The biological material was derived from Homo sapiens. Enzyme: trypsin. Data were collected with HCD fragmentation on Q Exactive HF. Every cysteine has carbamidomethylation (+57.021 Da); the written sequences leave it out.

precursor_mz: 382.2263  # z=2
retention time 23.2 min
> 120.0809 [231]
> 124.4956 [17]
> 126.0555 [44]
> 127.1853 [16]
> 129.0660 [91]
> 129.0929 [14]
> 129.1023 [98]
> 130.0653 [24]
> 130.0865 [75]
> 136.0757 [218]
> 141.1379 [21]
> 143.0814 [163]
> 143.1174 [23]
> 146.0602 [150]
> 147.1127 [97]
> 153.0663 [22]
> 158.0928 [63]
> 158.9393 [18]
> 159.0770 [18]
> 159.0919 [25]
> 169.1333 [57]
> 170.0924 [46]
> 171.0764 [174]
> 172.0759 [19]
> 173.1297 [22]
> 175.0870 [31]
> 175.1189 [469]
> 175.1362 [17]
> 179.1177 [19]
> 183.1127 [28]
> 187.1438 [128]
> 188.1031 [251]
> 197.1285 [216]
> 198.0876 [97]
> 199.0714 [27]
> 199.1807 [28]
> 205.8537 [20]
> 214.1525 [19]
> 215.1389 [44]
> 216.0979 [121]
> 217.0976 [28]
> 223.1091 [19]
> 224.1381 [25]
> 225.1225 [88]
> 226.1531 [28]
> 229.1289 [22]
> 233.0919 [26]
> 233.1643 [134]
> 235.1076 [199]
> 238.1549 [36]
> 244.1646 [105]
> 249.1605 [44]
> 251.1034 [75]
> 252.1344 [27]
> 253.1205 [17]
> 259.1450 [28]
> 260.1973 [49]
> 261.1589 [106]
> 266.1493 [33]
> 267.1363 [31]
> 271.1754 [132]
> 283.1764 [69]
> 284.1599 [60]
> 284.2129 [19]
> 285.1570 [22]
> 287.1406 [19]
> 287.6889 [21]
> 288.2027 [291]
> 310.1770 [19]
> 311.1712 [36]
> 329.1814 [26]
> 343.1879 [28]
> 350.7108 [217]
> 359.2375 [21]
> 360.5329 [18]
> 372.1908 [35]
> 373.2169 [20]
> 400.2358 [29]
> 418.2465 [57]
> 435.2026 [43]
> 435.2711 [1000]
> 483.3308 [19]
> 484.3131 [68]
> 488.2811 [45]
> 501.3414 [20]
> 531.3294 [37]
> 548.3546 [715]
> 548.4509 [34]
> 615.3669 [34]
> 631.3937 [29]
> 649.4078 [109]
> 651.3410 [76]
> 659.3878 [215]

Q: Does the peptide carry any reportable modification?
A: No modification to report.

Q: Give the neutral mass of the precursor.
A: The value is 762.438 Da, the product of (m/z − 1.00728) and 2.

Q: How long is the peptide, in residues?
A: It has 7 residues.

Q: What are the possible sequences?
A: ASGIFLR, probable, 90%

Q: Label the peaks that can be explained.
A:
120.0809	immonium F
158.0928	y1-NH3+
159.0770	b2+
175.1189	y1+
188.1031	a3+
198.0876	b3-H2O+
216.0979	b3+
233.1643	internal IF-CO
261.1589	internal IF
271.1754	y2-NH3+
288.2027	y2+
311.1712	b4-H2O+
329.1814	b4+
373.2169	p-H2O++
418.2465	y3-NH3+
435.2711	y3+
531.3294	y4-NH3+
548.3546	y4+